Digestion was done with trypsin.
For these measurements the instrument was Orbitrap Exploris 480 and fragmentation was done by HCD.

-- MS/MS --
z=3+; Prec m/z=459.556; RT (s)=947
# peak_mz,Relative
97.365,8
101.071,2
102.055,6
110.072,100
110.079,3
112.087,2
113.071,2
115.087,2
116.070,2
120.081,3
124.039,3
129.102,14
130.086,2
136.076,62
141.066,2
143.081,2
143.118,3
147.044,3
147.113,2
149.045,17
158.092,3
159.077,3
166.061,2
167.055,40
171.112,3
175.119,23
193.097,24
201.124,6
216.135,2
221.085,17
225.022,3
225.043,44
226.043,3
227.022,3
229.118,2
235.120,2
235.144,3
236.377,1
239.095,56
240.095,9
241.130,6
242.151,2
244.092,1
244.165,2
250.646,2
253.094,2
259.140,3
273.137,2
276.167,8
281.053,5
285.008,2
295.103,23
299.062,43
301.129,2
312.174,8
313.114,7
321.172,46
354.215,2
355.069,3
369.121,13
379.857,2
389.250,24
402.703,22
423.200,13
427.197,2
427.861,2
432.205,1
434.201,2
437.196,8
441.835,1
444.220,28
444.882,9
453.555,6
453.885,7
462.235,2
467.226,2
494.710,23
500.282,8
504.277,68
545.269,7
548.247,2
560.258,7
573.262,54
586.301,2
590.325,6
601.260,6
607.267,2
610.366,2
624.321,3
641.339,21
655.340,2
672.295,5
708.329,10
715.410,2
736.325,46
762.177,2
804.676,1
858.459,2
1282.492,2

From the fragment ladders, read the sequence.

Taking the precursor at m/z 459.556 with its charge of 3+, we get a neutral mass of 1375.646 Da.

In the y series, reading runs from the C-terminus and begins at water plus a proton (19.018):
y1 175.119: +156.101 = R
y2 276.167: +101.048 = T
y3 389.250: +113.083 = L/I
y4 504.277: +115.027 = D
y5 641.339: +137.062 = H
Delta mass, final y ion to intact peptide (MH+): 735.31 = an open gap

The b-ion series, read from the N-terminus, with a start of 1.007 (one proton):
b ion 444.220: +443.213 = an open gap
b ion 573.262: +129.042 = E
b ion 736.325: +163.063 = Y

From these steps alone: [gap 443.213]EYHDLTR. Mass does not tell L from I, so L stands for either.

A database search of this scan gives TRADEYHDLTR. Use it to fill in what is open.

Gap 443.213 -> TRAD (443.213)
Its calculated mass is 1375.648 Da, and the precursor gives 1375.646.

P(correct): 99%
Peak assignments: E immonium 102.055 | H immonium 110.072 | R-NH3 immonium 112.087 | Y immonium 136.076 | y1-NH3 158.092 | y1 175.119 | internal-DL-CO 201.124 | internal-DL 229.118 | b2-NH3 241.130 | internal-HD 253.094 | y2-NH3 259.140 | internal-YH-CO 273.137 | y2 276.167 | internal-YH 301.129 | y5++ 321.172 | y3 389.250 | y6++ 402.703 | b4-NH3 427.197 | b7++ 437.196 | b4 444.220 | precursor-H2O+++ 453.555 | precursor-NH3+++ 453.885 | y7++ 467.226 | b8++ 494.710 | y4 504.277 | a5 545.269 | y9++ 560.258 | b5 573.262 | y5 641.339 | a6 708.329 | b6 736.325